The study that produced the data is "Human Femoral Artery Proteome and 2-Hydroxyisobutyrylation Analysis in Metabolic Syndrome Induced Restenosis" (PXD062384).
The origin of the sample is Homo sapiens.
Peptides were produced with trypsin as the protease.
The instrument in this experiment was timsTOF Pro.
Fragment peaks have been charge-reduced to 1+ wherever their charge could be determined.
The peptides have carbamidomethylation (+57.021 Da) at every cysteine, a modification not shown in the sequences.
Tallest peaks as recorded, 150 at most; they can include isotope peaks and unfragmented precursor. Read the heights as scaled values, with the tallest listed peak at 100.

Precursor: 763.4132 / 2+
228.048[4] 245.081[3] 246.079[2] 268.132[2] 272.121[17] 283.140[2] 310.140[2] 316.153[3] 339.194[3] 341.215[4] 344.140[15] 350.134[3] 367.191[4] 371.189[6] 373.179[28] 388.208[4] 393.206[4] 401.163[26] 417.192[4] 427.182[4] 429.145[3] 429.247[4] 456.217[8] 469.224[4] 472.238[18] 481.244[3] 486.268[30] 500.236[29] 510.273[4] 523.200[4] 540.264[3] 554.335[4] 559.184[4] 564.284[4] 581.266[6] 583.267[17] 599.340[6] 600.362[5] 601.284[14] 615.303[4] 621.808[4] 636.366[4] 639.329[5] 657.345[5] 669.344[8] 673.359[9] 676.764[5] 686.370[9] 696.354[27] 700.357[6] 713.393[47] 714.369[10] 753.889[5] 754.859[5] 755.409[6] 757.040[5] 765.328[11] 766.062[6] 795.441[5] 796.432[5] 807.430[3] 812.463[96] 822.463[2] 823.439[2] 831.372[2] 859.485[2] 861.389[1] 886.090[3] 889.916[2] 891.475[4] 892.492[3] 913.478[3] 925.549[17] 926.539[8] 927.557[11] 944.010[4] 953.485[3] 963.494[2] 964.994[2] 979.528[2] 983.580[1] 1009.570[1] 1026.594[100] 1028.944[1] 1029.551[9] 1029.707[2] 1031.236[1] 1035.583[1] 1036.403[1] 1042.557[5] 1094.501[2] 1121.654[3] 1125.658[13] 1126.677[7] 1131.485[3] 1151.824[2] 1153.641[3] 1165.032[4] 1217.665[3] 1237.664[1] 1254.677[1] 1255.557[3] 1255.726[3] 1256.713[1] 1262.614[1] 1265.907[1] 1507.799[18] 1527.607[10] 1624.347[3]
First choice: GVDEVTIVNILTN[Ammonia-loss]R, 70%
Peak assignments: 373.179 = y3, 486.268 = y4, 599.340 = y5, 713.393 = y6, 812.463 = y7, 925.549 = y8, 1026.594 = y9, 1125.658 = y10, 272.121 = b3, 401.163 = b4, 500.236 = b5, 601.284 = b6, 714.369 = b7, 1153.641 = b11, 1254.677 = b12, 795.441 = y7-NH3, 1009.570 = y9-NH3, 554.335 = y10-H2O++, 583.267 = b6-H2O, 696.354 = b7-H2O, 1237.664 = b12-NH3, 472.238 = a5, 686.370 = a7, 341.215 = internal-NIL